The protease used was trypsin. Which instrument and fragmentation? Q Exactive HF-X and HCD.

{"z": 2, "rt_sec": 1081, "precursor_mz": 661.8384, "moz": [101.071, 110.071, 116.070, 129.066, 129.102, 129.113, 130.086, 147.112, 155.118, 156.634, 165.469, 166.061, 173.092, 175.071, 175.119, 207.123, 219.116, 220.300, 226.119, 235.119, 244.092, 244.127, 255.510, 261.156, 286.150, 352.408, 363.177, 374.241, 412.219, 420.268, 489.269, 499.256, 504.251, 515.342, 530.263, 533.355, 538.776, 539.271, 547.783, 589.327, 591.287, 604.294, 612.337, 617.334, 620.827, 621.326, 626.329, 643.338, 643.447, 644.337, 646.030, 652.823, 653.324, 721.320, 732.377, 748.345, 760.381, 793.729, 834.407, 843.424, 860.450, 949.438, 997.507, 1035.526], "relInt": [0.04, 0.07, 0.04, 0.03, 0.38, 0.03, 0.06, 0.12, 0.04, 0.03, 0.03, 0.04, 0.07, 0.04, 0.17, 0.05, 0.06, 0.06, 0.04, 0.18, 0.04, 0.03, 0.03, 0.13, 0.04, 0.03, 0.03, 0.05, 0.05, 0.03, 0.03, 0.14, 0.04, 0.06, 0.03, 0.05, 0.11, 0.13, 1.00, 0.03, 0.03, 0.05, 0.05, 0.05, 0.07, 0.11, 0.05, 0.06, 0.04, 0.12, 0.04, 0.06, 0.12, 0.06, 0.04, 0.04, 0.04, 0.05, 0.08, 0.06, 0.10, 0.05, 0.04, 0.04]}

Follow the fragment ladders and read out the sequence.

For the precursor at m/z 661.8384 in charge state 2+, the neutral mass is 1321.662 Da.

From a start of water plus a proton (19.018), the y ions read from the C-terminal end:
y1 147.112: +128.094 = K
y2 261.156: +114.044 = N
y3 374.241: +113.085 = L/I
y4 489.269: +115.028 = D
y5 604.294: +115.025 = D
y7 860.450: +256.156 = possibly K + Q (order not shown)
y8 997.507: +137.057 = H
MH+ exceeds the last y ion by 325.16, corresponding to a stretch of undetermined residues

Starting from a proton (1.007), the b series reads from the N-terminus:
b? 591.287: +590.280 = a stretch of undetermined residues
b? 834.407: +243.120 = possibly D + K, or G + W, or R + S (order not shown)
b? 949.438: +115.031 = D
From the last b ion to the whole peptide (MH+, less water): 355.22 = a stretch of undetermined residues

Given the precursor mass, the b ion at 591.287 and the y ion at 860.450 break bonds that are 128.06 apart: Q
Given the precursor mass, the b ion at 591.287 and the y ion at 604.294 break bonds that are 128.10 apart: K

Sequence with mass gaps: <gap 325.16>HQKDDLNK. Each L may be isoleucine.

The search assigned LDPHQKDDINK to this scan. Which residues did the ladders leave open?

325.16 = LDP (calculated 325.164)
Its calculated mass is 1321.663 Da, and the precursor gives 1321.662.

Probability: 99%
Fragment ions:
101.071 Imm-Q
110.071 Imm-H
129.102 y1-H2O
130.086 y1-NH3
147.112 y1
207.123 int PH-CO
235.119 int PH
244.127 y2-NH3
261.156 y2
363.177 int PHQ
374.241 y3
489.269 y4
499.256 y8 2+
538.776 y9-H2O 2+
539.271 y9-NH3 2+
547.783 y9 2+
591.287 b5
604.294 y5
653.324 parent-NH3 2+
834.407 b7
843.424 y7-NH3
860.450 y7
949.438 b8
997.507 y8